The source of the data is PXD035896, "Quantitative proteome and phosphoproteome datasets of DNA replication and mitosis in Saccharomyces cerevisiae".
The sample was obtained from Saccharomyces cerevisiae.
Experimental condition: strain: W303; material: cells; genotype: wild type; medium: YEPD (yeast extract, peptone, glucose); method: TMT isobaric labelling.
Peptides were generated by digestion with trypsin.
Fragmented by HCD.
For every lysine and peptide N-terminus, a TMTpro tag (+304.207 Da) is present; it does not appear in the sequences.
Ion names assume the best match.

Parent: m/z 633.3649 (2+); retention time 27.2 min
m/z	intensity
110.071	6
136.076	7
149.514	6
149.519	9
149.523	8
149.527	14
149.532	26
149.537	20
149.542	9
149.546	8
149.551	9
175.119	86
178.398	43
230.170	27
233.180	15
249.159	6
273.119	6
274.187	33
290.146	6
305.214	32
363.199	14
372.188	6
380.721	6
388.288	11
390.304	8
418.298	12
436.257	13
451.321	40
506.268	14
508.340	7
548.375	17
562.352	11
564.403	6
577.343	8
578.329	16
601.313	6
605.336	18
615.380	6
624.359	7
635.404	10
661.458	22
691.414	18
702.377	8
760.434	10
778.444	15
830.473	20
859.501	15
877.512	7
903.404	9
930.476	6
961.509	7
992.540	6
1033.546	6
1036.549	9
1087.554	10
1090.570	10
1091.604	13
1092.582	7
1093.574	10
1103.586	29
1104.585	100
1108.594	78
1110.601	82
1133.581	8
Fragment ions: y1 = 175.119, y2-NH3 = 273.119, y2 = 290.146, whole tag = 305.214, y3-NH3 = 372.188, b1 = 436.257, b3 = 578.329, parent-H2O²⁺ = 624.359, b4 = 691.414, b5-H2O = 760.434, b5 = 778.444, y8 = 830.473, b6-H2O = 859.501, b6 = 877.512, b8 = 1091.604
Hits:
  MAALSVVDR (confident)
Modifications: only the fixed ones
Formula: C48[13C]7H97N13[15N]2O16S
Calculated mass: 1264.7134 Da
Precursor mass error: +1.5 ppm
Bonds covered: 7 of 8
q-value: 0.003